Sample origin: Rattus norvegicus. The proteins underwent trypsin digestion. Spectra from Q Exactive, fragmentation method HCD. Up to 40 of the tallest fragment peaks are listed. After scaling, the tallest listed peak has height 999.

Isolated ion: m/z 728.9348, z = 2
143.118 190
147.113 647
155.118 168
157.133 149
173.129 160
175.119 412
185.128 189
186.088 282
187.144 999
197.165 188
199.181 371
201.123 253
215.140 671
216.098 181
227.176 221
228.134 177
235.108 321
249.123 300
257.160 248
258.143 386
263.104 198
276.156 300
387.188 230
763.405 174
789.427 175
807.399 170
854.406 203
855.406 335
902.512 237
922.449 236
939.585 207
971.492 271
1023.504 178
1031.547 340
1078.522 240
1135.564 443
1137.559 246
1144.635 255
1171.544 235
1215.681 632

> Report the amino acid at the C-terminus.
It is lysine (K).

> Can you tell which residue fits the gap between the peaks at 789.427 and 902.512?
Gap of 113.085 observed, consistent with residue mass 113.084 for leucine or isoleucine (L/I).

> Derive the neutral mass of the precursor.
1455.855 Da; that is (m/z − 1.00728) times 2.

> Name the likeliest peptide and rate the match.
KLALELSALIEEK, 0.99

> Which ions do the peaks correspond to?
y_1 (147.11), y_2-H2O (258.14), y_2 (276.16), y_3-H2O (387.19), y_7 (789.43), y_8 (902.51), b_9 (939.59), y_9 (1031.55), y_10 (1144.64), y_11 (1215.68)

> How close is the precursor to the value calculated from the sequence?
Error +0.1 ppm vs. calculated m/z 728.9347.

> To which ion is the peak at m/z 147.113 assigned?
m/z 147.113 is identified as y_1, representing the last residue (K), charge 1+.

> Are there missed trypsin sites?
Uncut after K1; total 1.

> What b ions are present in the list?
b9.